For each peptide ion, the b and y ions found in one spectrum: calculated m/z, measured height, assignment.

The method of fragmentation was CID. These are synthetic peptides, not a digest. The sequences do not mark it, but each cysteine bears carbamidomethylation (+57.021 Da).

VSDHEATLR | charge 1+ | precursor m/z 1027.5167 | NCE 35
726.389   100 <y6>
460.288   9 <y4>
853.405   7 <b8>
639.273   3 <b6>
841.416   3 <y7>
568.236   2 <b5>
740.321   2 <b7>

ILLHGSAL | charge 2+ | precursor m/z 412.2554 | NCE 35
692.409   100 <b7>
597.336   96 <y6>
227.175   49 <b2>
355.713   23 <y7++>
710.420   23 <y7>
132.102   21 <y1>
621.372   19 <b6>
346.708   15 <b7++>
347.193   15 <y4>
203.139   13 <y2>
477.318   13 <b4>
299.171   6 <y6++>
484.251   6 <y5>
340.259   4 <b3>
534.340   4 <b5>
239.163   2 <b4++>
290.171   2 <y3>
311.190   2 <b6++>